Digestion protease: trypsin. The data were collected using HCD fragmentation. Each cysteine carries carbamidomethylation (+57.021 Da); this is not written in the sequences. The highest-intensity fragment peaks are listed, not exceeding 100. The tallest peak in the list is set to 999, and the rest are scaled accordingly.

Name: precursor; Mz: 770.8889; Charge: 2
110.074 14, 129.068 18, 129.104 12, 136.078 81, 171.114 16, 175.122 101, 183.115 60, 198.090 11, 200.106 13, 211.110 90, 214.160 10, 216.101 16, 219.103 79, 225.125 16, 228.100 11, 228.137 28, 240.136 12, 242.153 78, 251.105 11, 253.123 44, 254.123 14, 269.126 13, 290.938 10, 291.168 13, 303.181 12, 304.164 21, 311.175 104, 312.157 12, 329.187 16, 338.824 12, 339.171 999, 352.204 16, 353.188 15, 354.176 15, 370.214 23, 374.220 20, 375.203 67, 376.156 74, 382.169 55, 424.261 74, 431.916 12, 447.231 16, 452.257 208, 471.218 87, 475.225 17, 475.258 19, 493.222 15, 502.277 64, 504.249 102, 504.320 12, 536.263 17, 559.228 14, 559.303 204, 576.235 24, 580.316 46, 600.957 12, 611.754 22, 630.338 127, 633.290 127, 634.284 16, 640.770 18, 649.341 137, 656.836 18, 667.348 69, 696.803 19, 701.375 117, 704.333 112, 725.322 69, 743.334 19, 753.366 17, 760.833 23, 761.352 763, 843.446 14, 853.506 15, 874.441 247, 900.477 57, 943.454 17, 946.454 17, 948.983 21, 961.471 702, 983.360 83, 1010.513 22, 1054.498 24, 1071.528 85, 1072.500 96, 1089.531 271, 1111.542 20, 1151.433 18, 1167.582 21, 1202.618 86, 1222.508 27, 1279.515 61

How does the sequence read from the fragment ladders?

Taking the precursor at m/z 770.8889 with its charge of 2+, we get a neutral mass of 1539.763 Da.

y series, reading in from the C-terminus, initial value water plus a proton (19.018):
y1 175.122: +156.104 = R
y2 304.164: +129.042 = E
y3 375.203: +71.039 = A
y4 504.249: +129.046 = E
y5 633.290: +129.041 = E
y6 704.333: +71.043 = A
y7 761.352: +57.019 = G
y8 874.441: +113.089 = L/I
y9 961.471: +87.030 = S
y10 1089.531: +128.060 = Q
y11 1202.618: +113.087 = L/I
Difference between MH+ and the last y ion: 338.15 = an unresolved gap

The b series goes from the N-terminus, and its starting value is a proton (1.007):
b ion 211.110: +210.103 = an unresolved gap
b ion 339.171: +128.061 = Q
b ion 452.257: +113.086 = L/I
b ion 580.316: +128.059 = Q
b ion 667.348: +87.032 = S

Partial sequence: [gap 210.103]QLQSLGAEEAER. Mass does not tell L from I, so L stands for either.

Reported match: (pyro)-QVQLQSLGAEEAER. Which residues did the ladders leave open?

Gap 210.103 -> (pyro)-QV (210.100)
Whole peptide: calculated 1539.753 Da, measured 1539.763.

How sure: secure
Peak assignments: 175.122 y_1 | 304.164 y_2 | 375.203 y_3 | 504.249 y_4 | 633.290 y_5 | 704.333 y_6 | 761.352 y_7 | 874.441 y_8 | 961.471 y_9 | 1089.531 y_10 | 1202.618 y_11 | 211.110 b_2 | 339.171 b_3 | 452.257 b_4 | 580.316 b_5 | 667.348 b_6 | 743.334 y_7-H2O | 943.454 y_9-H2O | 1071.528 y_10-H2O | 1072.500 y_10-NH3 | 536.263 y_10-H2O^2 | 656.836 y_12-H2O^2 | 649.341 b_6-H2O | 183.115 a_2 | 311.175 a_3 | 424.261 a_4 | 129.068 internal GA | 171.114 internal LG | 198.090 internal QS-H2O | 214.160 internal QL-CO | 216.101 internal QS | 228.137 internal VQ | 242.153 internal QL | 329.187 internal LQS | 370.214 internal QLQ